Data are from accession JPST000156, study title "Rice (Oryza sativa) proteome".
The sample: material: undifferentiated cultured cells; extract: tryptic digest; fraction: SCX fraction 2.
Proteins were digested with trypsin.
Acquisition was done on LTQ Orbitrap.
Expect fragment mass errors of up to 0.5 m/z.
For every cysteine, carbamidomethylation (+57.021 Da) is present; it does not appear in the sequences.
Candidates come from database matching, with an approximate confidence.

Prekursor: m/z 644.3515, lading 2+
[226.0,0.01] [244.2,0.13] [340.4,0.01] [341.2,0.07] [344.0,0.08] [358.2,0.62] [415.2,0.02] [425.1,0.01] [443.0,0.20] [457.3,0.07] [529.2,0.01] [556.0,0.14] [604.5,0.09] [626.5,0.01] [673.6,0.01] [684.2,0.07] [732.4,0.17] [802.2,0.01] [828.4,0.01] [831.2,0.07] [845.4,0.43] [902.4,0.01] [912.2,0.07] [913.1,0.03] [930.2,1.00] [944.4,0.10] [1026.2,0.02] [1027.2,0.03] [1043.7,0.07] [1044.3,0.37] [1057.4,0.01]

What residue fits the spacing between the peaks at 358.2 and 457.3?
Between the peaks lies a gap of 99.1, matching valine (V), for which the residue mass is 99.1.

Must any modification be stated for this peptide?
No, there is none to report.

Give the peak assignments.
244.2,y2
358.2,y3
457.3,y4
604.5,y5
732.4,y6
845.4,y7
944.4,y8
344.0,b3
443.0,b4
556.0,b5
684.2,b6
831.2,b7
930.2,b8
1044.3,b9
341.2,y3-NH3
912.2,b8-H2O
1027.2,b9-NH3
415.2,a4
913.1,b8-H2O isotope

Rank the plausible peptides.
DDLVIQFVNPK (confidence 0.99)

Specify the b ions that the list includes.
b3, b4, b5, b6, b7, b8 and b9.

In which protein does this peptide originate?
Nascent polypeptide-associated complex subunit beta (Os03g0851000, B9F7M2), residues 62 to 72; number of other genes with the same peptide: 1.

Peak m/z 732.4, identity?
Peak m/z 732.4 -> y6: the last 6 residues (QFVNPK), charge 1+.

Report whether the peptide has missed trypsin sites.
Zero missed sites.